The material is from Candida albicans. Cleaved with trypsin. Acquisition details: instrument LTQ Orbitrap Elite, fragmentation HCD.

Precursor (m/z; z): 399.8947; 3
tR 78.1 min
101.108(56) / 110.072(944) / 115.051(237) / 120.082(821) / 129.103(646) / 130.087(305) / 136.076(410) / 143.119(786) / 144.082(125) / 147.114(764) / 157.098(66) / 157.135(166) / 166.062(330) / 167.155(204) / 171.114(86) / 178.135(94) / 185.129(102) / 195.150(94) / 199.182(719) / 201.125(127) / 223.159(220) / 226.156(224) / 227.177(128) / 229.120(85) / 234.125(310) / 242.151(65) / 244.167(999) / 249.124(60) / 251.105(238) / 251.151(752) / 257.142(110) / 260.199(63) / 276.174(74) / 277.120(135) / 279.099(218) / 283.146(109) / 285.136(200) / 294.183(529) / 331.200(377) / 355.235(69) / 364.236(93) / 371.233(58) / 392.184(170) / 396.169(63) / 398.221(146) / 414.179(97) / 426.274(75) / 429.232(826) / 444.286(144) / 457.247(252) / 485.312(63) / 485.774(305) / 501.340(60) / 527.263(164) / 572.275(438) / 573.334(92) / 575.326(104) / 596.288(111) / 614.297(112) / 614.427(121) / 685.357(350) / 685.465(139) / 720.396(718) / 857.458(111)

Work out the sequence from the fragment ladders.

For precursor m/z 399.8947 and charge 3+: neutral mass 1196.662 Da.

y ions, from the C-terminus, starting at water plus a proton (19.018):
y1 147.114: +128.096 = K
y2 244.167: +97.053 = P
y3 331.200: +87.033 = S
y4 444.286: +113.086 = L/I
y5 573.334: +129.048 = E
y6 720.396: +147.062 = F
y7 857.458: +137.062 = H
Going from the last y ion to the whole peptide (MH+): 340.21 = a gap, not read here

Reading, N- to C-terminus: (340.21 Da)HFELSPK (unresolved stretches are given as masses). L stands for leucine or isoleucine, which have the same mass.

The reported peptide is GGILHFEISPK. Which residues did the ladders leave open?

The gap of 340.21 is GGIL, calculated 340.211.
Calculated mass 1196.655 Da; observed 1196.662 Da.

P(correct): 99%
Peak labels: 101.108 -> Imm-K, 110.072 -> Imm-H, 115.051 -> b2, 120.082 -> Imm-F, 129.103 -> y1-H2O, 130.087 -> y1-NH3, 143.119 -> internal GI-CO, 147.114 -> y1, 157.098 -> y3-H2O++, 171.114 -> internal GI, 199.182 -> internal IL-CO, 201.125 -> internal IS, 223.159 -> internal LH-CO, 226.156 -> y2-H2O, 227.177 -> internal IL, 244.167 -> y2, 249.124 -> internal FE-CO, 251.151 -> internal LH, 257.142 -> internal HF-CO, 277.120 -> internal FE, 285.136 -> internal HF, 331.200 -> y3, 364.236 -> internal ILH, 396.169 -> internal HFE-H2O, 398.221 -> internal LHF, 414.179 -> internal HFE, 426.274 -> y4-H2O, 429.232 -> y7++, 444.286 -> y4, 485.774 -> y8++, 527.263 -> internal LHFE, 573.334 -> y5, 720.396 -> y6, 857.458 -> y7